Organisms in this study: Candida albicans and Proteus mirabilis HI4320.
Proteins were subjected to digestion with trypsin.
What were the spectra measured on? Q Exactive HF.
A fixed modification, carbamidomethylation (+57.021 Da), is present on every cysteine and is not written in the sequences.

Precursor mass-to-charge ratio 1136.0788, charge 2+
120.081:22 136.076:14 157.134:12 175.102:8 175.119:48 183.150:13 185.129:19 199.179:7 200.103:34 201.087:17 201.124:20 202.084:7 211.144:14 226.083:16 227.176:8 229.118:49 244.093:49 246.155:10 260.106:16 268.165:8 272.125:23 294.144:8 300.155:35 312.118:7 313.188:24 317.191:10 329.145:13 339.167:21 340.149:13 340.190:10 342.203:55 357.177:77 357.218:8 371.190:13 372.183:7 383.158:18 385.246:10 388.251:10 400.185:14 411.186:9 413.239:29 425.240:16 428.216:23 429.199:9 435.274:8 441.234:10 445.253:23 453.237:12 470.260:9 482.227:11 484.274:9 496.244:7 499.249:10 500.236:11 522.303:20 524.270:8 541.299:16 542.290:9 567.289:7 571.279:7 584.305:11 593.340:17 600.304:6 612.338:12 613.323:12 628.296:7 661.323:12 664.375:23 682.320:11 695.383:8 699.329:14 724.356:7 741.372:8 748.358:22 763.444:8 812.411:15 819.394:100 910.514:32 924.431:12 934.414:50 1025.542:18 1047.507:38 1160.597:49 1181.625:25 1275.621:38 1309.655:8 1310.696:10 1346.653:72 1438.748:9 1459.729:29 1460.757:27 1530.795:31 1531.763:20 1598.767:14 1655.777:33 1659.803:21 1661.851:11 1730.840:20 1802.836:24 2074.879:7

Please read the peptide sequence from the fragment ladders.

The uncharged mass of the precursor at m/z 1136.0788 (2+) is 2270.143 Da.

y series, C-terminal end first, starting from the mass of water plus a proton (19.018):
y1 175.119: +156.101 = R
y2 246.155: +71.036 = A
y3 317.191: +71.036 = A
y4 445.253: +128.062 = Q
y6 661.323: +216.070 = possibly D + T, or E + S (order not shown)
y7 748.358: +87.035 = S
y8 819.394: +71.036 = A
y9 934.414: +115.020 = D
y10 1047.507: +113.093 = L/I
y11 1160.597: +113.090 = L/I
y12 1275.621: +115.024 = D
y13 1346.653: +71.032 = A
y14 1459.729: +113.076 = L/I
y16 1659.803: +200.074 = possibly A + E (order not shown)
y17 1730.840: +71.037 = A
The last y ion falls 540.31 short of MH+, which corresponds to a gap of unknown composition

b ladder, starting at 1.007 for a proton, read from the N-terminus:
b2 229.118: +228.111 = possibly D + L/I, or E + V, or M + P (order not shown)
b3 342.203: +113.085 = L/I
b4 413.239: +71.036 = A
b5 541.299: +128.060 = Q
b6 612.338: +71.039 = A
b7 741.372: +129.034 = E
b8 812.411: +71.039 = A

What the steps support is [gap 228.111]LAQAEALADLLDAS[gap 216.070]QAAR; they leave the rest open. Any L could be I.

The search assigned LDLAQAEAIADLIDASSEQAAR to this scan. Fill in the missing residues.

228.111 = LD (calculated 228.111)
216.070 = SE (calculated 216.075)
The whole peptide comes to 2270.139 Da, against 2270.143 measured.

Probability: 99%
Peak identities:
* 157.134 = int(LA-CO)
* 175.119 = y1
* 185.129 = int(LA)
* 199.179 = int(LI-CO)
* 200.103 = int(AQ)
* 201.087 = int(AE)
* 201.124 = a2
* 227.176 = int(LI)
* 229.118 = b2
* 246.155 = y2
* 272.125 = int(AEA)
* 300.155 = int(DLA)
* 313.188 = int(LAQ)
* 317.191 = y3
* 329.145 = int(QAE)
* 342.203 = b3
* 371.190 = int(AIAD)
* 385.246 = a4
* 400.185 = int(AQAE)
* 413.239 = b4
* 428.216 = int(DLAQ)
* 445.253 = y4
* 524.270 = b5-NH3
* 541.299 = b5
* 612.338 = b6
* 661.323 = y6
* 724.356 = b7-NH3
* 741.372 = b7
* 748.358 = y7
* 812.411 = b8
* 819.394 = y8
* 934.414 = y9
* 1047.507 = y10
* 1160.597 = y11
* 1275.621 = y12
* 1346.653 = y13
* 1459.729 = y14
* 1530.795 = y15
* 1659.803 = y16
* 1730.840 = y17
Probably co-isolated: QDLIFGCEQGVDFVAASFIR (2+, m/z 1136.56): b2 244.093, b3 357.177, b4 470.260, y4 522.303, y5 593.340, y6 664.375, y7 763.444, y8 910.514, y9 1025.542, y11 1181.625, y14 1598.767, y15 1655.777